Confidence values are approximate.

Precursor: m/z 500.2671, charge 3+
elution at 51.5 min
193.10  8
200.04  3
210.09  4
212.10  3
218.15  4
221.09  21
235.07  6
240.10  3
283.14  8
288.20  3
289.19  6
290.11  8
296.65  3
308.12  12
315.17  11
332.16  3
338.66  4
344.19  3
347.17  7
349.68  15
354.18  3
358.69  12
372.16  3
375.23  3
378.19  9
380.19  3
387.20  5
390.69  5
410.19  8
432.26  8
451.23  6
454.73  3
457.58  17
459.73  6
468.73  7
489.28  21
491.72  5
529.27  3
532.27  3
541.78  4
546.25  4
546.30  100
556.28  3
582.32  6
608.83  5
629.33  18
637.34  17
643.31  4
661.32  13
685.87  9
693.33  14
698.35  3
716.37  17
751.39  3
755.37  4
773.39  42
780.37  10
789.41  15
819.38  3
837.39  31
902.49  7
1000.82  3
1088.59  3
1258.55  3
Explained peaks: {"457.58": "y14(3+)", "637.34": "y13(2+)", "789.41": "y7", "661.32": "y6", "685.87": "y14(2+)", "283.14": "b4", "902.49": "y8", "289.19": "y3", "608.83": "y12(2+)", "643.31": "y6-H2O", "218.15": "y2", "532.27": "y5", "1088.59": "y10"}
Candidate: GAPGGASVIKEQDAAK
Probability: 0.99
Other candidates: none
Precursor mass error: +0.5 ppm
Explained intensity: 18%
Cleavages seen: 10 of 15
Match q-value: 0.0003
Source protein: Photosystem P840 reaction center, large subunit (CT2020, Q8KAY0)
Position in protein: 30-45
Precursor neutral mass: 1497.779 Da
Cleavage: one end was not made by the enzyme
Order not fixed by the main ion series: G1-A2, G5-A6, S7-V8, Q12-D13, A15-K16

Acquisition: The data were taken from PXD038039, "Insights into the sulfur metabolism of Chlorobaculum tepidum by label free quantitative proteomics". Sample from Chlorobaculum tepidum TLS. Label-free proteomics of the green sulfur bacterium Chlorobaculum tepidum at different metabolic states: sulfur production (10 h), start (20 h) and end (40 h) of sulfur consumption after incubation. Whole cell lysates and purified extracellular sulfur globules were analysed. Sample conditions: material: whole cell lysate; time: 20 hours post incubation. Enzyme used for proteolysis: trypsin. These are HCD spectra.